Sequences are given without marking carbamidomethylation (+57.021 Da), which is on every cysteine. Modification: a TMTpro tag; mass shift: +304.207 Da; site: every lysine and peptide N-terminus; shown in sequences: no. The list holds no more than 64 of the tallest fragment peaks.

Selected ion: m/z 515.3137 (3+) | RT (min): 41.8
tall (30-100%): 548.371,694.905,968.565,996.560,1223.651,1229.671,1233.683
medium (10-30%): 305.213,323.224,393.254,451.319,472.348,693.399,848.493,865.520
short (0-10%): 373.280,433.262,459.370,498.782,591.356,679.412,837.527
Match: RFVSAMPK (confidence 90%)
Formula: C58[13C]14H120N14[15N]4O16S; Precursor error: -0.6 ppm; Share of listed intensity explained: 60%; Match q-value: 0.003; Species: Homo sapiens; Measured neutral mass: 1542.919 Da
Assignments: 548.371 y2, 996.560 b6, 968.565 a6, 451.319 y1, 865.520 b5, 848.493 b5-NH3, 305.213 cleaved tag, 837.527 a5, 679.412 y3, 591.356 b2-NH3, 498.782 b6++, 433.262 b5++

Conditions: Derived from Homo sapiens. Experimental condition: run type: fraction series; extract: whole proteome (no phospho-enrichment); tmt channels: vehicle (DMSO) or ALK inhibitor (AL1), monoculture or coculture with fibroblasts, 4 replicates each; fraction: 02. Digested with trypsin. MS instrument: Q Exactive.